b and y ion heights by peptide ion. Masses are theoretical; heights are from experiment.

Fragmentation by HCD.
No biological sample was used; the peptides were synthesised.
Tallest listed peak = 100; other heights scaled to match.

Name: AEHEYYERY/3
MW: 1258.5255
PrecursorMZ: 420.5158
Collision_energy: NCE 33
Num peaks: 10
182.08 24 y_1
315.65 3 y_4++
338.15 28 b_3
338.18 26 y_2
467.22 100 y_3
530.23 16 y_7++
594.75 4 y_8++
630.29 77 y_4
793.35 28 y_5
922.39 32 y_6

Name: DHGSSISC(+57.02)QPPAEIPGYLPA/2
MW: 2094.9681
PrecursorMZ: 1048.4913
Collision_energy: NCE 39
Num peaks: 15
187.11 100 y_2
253.09 21 b_2
300.19 8 y_3
310.11 8 b_3
397.15 15 b_4
484.18 13 b_5
535.22 2 b_10++
597.26 18 b_6
617.33 4 y_6
684.29 14 b_7
844.33 10 b_8
972.38 40 b_9
1069.44 5 b_10
1237.53 3 b_12
1366.57 5 b_13

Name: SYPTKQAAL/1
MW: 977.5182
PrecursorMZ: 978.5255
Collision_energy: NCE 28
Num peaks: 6
530.33 19 y_5
577.30 9 b_5
705.36 44 b_6
728.43 100 y_7
776.39 45 b_7
847.43 30 b_8

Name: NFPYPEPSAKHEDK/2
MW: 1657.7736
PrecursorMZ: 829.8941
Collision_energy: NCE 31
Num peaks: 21
147.11 8 y_1
262.12 20 b_2
359.17 29 b_3
391.18 3 y_3
456.23 15 y_8++
522.23 4 b_4
528.24 13 y_4
569.28 70 y_10++
650.81 17 y_11++
656.34 4 y_5
699.33 51 b_12++
699.34 51 y_12++
727.37 3 y_6
772.87 10 y_13++
911.46 52 y_8
1003.45 3 b_9
1040.50 5 y_9
1137.55 100 y_10
1300.62 10 y_11
1397.65 39 b_12
1397.67 39 y_12

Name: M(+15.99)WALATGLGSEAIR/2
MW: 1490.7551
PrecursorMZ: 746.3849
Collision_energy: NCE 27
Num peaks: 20
175.12 14 y_1
288.20 3 y_2
334.12 65 b_2
359.24 6 y_3
405.16 100 b_3
488.28 2 y_4
518.24 22 b_4
575.31 6 y_5
589.28 16 b_5
632.34 33 y_6
690.33 6 b_6
745.42 11 y_7
747.35 3 b_7
802.44 46 y_8
860.43 3 b_8
903.49 73 y_9
974.53 87 y_10
1087.61 71 y_11
1158.65 50 y_12
1344.73 4 y_13

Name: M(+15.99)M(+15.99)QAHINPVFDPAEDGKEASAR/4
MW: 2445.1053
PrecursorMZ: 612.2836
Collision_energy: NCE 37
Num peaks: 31
175.12 17 y_1
240.13 5 y_7+++
246.16 3 y_2
316.12 11 b_5++
333.19 7 y_3
359.70 7 y_7++
372.66 3 b_6++
404.23 20 y_4
417.21 5 y_8++
423.14 5 b_3
429.68 32 b_7++
478.21 12 b_8++
481.73 11 y_9++
494.17 6 b_4
517.25 13 y_10++
533.27 25 y_5
565.78 100 y_11++
623.29 9 y_12++
631.23 16 b_5
661.36 5 y_6
696.82 15 y_13++
718.38 23 y_7
746.36 4 y_14++
794.88 6 y_15++
833.41 24 y_8
858.36 17 b_7
962.45 18 y_9
1033.49 8 y_10
1130.54 25 y_11
1245.57 5 y_12
1392.64 5 y_13

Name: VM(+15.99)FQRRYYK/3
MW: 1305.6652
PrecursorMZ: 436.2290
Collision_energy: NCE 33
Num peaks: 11
147.11 17 y_1
247.11 5 b_2
310.18 6 y_2
417.72 7 b_6++
457.25 8 y_6++
473.24 4 y_3
499.26 9 b_7++
530.79 100 y_7++
580.79 3 b_8++
604.31 85 y_8++
629.34 5 y_4

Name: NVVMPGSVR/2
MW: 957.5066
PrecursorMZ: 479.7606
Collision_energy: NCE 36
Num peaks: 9
175.12 24 y_1
214.12 52 b_2
258.15 13 y_5++
274.19 2 y_2
313.19 26 b_3
418.24 6 y_4
515.29 76 y_5
646.33 50 y_6
745.40 100 y_7

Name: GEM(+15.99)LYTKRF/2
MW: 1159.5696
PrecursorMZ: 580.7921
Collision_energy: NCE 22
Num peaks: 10
322.19 13 y_2
334.11 25 b_3
447.19 16 b_4
450.28 12 y_3
487.76 100 y_7++
498.25 48 b_8++
551.33 36 y_4
610.25 17 b_5
714.39 42 y_5
827.48 26 y_6

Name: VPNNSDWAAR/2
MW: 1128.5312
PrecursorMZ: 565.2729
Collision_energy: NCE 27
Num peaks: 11
175.12 2 y_1
197.13 6 b_2
317.19 2 y_3
425.21 3 b_4
503.27 5 y_4
515.74 100 y_9++
618.30 2 y_5
627.27 3 b_6
705.33 16 y_6
819.37 7 y_7
933.42 17 y_8

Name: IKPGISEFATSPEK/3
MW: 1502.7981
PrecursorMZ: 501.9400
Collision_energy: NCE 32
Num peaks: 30
147.11 14 y_1
187.11 1 y_3++
230.62 1 y_4++
242.19 21 b_2
255.18 1 b_5++
276.16 7 y_2
281.15 2 y_5++
298.69 1 b_6++
316.67 1 y_6++
363.21 2 b_7++
373.21 100 y_3
390.20 5 y_7++
396.26 8 b_4
460.24 42 y_4
509.34 1 b_5
561.29 67 y_5
596.38 1 b_6
631.82 18 y_12++
632.33 81 y_6
695.86 8 y_13++
725.42 15 b_7
779.39 32 y_7
872.49 6 b_8
908.44 6 y_8
943.52 2 b_9
995.47 11 y_9
1044.57 1 b_10
1108.55 2 y_10
1165.57 5 y_11
1262.63 1 y_12

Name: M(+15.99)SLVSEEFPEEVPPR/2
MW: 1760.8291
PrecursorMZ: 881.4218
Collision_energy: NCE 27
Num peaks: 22
175.12 6 y_1
235.07 44 b_2
272.17 4 y_2
348.16 75 b_3
369.22 100 y_3
447.23 27 b_4
468.29 11 y_4
534.26 4 b_5
597.34 3 y_5
663.30 3 b_6
726.38 3 y_6
792.34 10 b_7
823.43 70 y_7
939.41 9 b_8
970.50 36 y_8
1099.54 27 y_9
1228.58 22 y_10
1315.62 91 y_11
1393.62 7 b_12
1414.68 38 y_12
1527.77 5 y_13
1614.80 2 y_14

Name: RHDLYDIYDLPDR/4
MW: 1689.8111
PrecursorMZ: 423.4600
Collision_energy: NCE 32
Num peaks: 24
147.59 1 b_2++
175.12 49 y_1
194.10 21 y_3++
205.10 4 b_3++
229.12 4 b_5+++
250.65 1 y_4++
261.64 6 b_4++
290.15 17 y_2
294.17 4 b_2
343.17 3 b_5++
387.20 100 y_3
400.69 77 b_6++
409.19 23 b_3
457.23 3 b_7++
500.28 21 y_4
522.28 19 b_4
538.76 1 b_8++
596.28 1 b_9++
615.31 17 y_5
685.34 9 b_5
778.37 1 y_6
800.37 96 b_6
913.45 16 b_7
1191.54 2 b_9

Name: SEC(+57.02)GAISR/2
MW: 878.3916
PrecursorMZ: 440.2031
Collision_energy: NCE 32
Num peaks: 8
175.12 26 y_1
217.08 27 b_2
262.15 12 y_2
332.17 9 y_6++
375.24 11 y_3
446.27 12 y_4
503.29 67 y_5
663.32 100 y_6